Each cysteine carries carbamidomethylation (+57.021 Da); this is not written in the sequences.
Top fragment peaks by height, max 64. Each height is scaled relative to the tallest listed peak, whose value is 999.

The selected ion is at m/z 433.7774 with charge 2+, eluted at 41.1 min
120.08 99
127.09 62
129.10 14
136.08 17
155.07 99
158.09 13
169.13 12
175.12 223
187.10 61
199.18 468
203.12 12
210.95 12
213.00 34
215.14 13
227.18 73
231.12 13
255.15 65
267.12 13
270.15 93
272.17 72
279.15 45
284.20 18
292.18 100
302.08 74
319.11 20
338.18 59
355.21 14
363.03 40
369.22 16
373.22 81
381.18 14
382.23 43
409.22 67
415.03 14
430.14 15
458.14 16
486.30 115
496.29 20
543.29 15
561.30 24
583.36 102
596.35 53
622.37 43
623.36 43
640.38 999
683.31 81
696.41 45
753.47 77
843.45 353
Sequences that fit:
* LIGPLTPR, probability 0.99
Monoisotopic mass: 865.5385 Da; Error: +2.0 ppm; Matched intensity: 61%; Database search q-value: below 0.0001; Source protein: Lipid A biosynthesis lauroyl acyltransferase, hypothetical (BruAb1_0863, Q57DQ5); Order not shown by the fragments: none
Annotated peaks: 158.09 y1-NH3, 175.12 y1, 199.18 a2, 215.14 int. LT, 227.18 b2, 255.15 y2-NH3, 272.17 y2, 284.20 b3, 292.18 y5(2+), 355.21 y3-H2O, 373.22 y3, 486.30 y4, 583.36 y5, 622.37 y6-H2O, 640.38 y6, 753.47 y7

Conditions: Sample origin: Brucella abortus. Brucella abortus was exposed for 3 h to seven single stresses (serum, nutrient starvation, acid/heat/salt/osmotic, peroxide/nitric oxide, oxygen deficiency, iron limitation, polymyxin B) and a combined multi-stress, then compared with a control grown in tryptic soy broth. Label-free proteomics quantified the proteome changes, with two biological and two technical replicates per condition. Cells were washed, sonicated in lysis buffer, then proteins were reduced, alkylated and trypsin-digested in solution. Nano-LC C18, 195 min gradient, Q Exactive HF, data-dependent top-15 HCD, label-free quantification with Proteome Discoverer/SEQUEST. Peptides were produced with trypsin as the protease.